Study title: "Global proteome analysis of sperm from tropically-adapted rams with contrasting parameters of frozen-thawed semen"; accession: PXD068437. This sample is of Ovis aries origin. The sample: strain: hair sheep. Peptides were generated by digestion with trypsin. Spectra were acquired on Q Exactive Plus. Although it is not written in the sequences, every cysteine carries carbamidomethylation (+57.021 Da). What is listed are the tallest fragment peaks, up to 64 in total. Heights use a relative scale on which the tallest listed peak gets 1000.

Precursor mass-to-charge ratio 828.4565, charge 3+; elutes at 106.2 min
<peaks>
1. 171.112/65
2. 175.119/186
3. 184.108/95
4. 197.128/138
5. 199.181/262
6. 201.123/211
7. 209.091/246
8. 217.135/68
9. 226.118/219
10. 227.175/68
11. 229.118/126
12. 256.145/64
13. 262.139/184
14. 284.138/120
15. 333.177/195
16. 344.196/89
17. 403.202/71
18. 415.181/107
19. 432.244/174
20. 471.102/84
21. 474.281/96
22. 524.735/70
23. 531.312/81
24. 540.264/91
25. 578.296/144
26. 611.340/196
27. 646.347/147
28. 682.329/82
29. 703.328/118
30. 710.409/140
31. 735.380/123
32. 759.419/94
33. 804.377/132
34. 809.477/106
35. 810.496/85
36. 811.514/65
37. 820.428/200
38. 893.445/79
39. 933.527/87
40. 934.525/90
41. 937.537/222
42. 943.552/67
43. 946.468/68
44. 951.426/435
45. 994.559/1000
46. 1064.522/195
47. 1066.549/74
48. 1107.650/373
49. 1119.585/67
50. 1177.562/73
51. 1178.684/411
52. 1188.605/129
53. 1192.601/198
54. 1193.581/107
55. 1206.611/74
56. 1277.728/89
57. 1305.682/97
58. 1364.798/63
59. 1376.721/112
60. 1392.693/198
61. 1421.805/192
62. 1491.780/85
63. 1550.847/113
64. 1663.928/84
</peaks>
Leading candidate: NKPVFYALEGSVAIGGAVVHWLR
Conf.: 0.99
Formula: C117H179N31O29 | Monoisotopic mass: 2482.3485 Da | Precursor error: -0.3 ppm | Bond coverage: 14 of 22 | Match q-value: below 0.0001 | Protein match: Glycerol kinase 2 (GK2, A0AC11B6S9) | Position in protein: 311-333 | Organism: Ovis aries | Measured neutral mass: 2482.348 Da
Identified fragments:
internal VA 171.112
y1+ 175.119
internal PV 197.128
b2-NH3+ 226.118
internal PVF 344.196
y7-NH3++ 432.244
y3+ 474.281
internal PVFYA 578.296
y4+ 611.340
y5+ 710.409
y6+ 809.477
b7+ 820.428
b8+ 933.527
b8+ iso1 934.525
y8+ 937.537
y9+ 994.559
y10+ 1107.650
b10+ 1119.585
y11+ 1178.684
b11-H2O+ 1188.605
b11+ 1206.611
b12+ 1305.682
y13+ 1364.798
b13+ 1376.721
y14+ 1421.805
y15+ 1550.847
y16+ 1663.928